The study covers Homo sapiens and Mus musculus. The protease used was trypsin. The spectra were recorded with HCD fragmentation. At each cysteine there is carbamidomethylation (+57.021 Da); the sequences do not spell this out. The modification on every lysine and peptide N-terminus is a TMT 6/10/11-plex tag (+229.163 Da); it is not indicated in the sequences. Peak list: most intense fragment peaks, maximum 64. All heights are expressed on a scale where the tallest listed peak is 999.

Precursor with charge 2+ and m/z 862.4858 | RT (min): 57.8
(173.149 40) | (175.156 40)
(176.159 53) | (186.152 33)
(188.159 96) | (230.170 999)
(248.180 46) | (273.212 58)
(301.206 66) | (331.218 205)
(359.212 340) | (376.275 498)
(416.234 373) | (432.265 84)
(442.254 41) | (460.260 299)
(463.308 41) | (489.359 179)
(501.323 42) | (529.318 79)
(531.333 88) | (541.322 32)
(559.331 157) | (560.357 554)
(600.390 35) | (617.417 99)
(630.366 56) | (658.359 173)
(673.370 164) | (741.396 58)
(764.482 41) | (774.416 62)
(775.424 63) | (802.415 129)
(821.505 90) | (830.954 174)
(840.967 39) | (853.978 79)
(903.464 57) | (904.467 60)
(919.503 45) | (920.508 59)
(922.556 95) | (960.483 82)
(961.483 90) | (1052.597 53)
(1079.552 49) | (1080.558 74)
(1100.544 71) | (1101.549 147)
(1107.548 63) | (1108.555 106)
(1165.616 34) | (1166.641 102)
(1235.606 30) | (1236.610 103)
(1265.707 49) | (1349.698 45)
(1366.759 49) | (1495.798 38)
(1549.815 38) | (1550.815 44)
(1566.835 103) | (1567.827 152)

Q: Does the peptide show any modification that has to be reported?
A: None.

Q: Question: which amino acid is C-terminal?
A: Lysine, symbol K.

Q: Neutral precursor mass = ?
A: Take the m/z, subtract 1.00728, multiply what remains by 2, and you get 1722.957 Da.

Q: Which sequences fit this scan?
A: ETVNETGFQLK (0.99)

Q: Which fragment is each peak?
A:
| m/z | ion |
|---|---|
| 230.170 | cleaved tag |
| 331.218 | a1 |
| 359.212 | b1 |
| 376.275 | y1 |
| 432.265 | a2 |
| 442.254 | b2-H2O |
| 460.260 | b2 |
| 489.359 | y2 |
| 531.333 | a3 |
| 541.322 | b3-H2O |
| 559.331 | b3 |
| 600.390 | y3-NH3 |
| 617.417 | y3 |
| 673.370 | b4 |
| 764.482 | y4 |
| 774.416 | a5 |
| 802.415 | b5 |
| 821.505 | y5 |
| 853.978 | precursor-NH3++ |
| 903.464 | b6 |
| 904.467 | b6 isotope |
| 922.556 | y6 |
| 960.483 | b7 |
| 961.483 | b7 isotope |
| 1079.552 | a8 |
| 1107.548 | b8 |
| 1235.606 | b9 |